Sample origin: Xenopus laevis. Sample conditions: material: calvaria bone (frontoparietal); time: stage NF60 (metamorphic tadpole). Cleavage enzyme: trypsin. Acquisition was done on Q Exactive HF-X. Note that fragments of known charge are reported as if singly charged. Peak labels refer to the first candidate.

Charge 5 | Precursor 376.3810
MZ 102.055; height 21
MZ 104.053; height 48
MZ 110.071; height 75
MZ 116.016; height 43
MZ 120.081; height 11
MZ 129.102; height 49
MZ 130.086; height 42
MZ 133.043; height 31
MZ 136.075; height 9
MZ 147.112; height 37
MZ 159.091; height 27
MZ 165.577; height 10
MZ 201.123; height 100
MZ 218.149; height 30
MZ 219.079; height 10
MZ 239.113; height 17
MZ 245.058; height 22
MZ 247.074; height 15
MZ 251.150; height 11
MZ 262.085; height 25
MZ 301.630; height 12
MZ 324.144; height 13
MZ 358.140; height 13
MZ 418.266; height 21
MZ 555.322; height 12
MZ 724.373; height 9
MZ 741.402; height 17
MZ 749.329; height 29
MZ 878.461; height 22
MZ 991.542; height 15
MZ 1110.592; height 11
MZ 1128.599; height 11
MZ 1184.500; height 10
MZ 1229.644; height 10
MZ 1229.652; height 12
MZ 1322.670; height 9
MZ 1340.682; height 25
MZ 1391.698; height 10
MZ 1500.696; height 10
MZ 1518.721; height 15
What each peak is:
147.112 → y1 +K
218.149 → y2 +A
418.266 → y4 +TV
555.322 → y5 +H
741.402 → y6 +W
878.461 → y7 +H
991.542 → y8 +L
1128.599 → y9 +H
1229.652 → y10 +T
1518.721 → y12 +C[Carbamidomethyl]E
247.074 → b2 +MD
129.102 → y1-H2O
130.086 → y1-NH3
201.123 → y2-NH3
724.373 → y6-NH3
1110.592 → y9-H2O
1340.682 → y11-H2O
219.079 → a2
239.113 → internal TH
251.150 → internal HL
324.144 → internal HW
102.055 → immonium E
104.053 → immonium M
110.071 → immonium H
133.043 → immonium C(cam)
159.091 → immonium W
Sequence: MDIC[Carbamidomethyl]ETHLHWHTVAK
Certainty: 99%
Could also be: none
Formula: C82H124N24O23S2 | Matched intensity: 76% | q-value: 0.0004 | Observed mass: 1876.869 Da